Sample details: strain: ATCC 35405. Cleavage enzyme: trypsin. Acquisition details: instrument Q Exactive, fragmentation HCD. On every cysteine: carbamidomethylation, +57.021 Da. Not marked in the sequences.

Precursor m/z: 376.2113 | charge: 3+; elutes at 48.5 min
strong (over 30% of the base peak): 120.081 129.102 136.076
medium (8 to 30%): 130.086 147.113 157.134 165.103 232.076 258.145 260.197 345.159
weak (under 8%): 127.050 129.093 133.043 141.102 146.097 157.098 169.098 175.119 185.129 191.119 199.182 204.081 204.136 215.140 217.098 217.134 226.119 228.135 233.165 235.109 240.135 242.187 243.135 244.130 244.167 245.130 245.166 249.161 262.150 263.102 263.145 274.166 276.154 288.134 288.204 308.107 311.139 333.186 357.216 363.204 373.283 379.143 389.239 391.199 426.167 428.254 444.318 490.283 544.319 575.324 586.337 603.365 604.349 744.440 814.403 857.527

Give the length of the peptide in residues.
Number of residues: 9.

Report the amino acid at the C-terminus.
Lysine, i.e. K.

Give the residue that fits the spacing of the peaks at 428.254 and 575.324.
For a gap of 147.070, the match is phenylalanine (F), with residue mass 147.068.

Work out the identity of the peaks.
147.11 [y1+ +K], 276.15 [y2+ +E], 389.24 [y3+ +I], 814.40 [y6+ +DFY], 185.13 [b2+ +AL], 428.25 [b4+ +KD], 575.32 [b5+ +F], 129.10 [y1-H2O+], 130.09 [y1-NH3+], 258.15 [y2-H2O+], 157.13 [a2+], 215.14 [internal IE-CO], 235.11 [internal DF-CO], 242.19 [internal LK], 243.14 [internal IE], 244.13 [internal KD], 263.10 [internal DF], 311.14 [internal FY], 357.22 [internal LKD], 391.20 [internal KDF], 426.17 [internal DFY], 120.08 [Imm-F], 136.08 [Imm-Y]

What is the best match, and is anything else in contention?
ALKDFYIEK
Confidence in the match: 0.99

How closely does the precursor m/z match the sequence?
+4.5 ppm, based on a calculated m/z of 376.2096.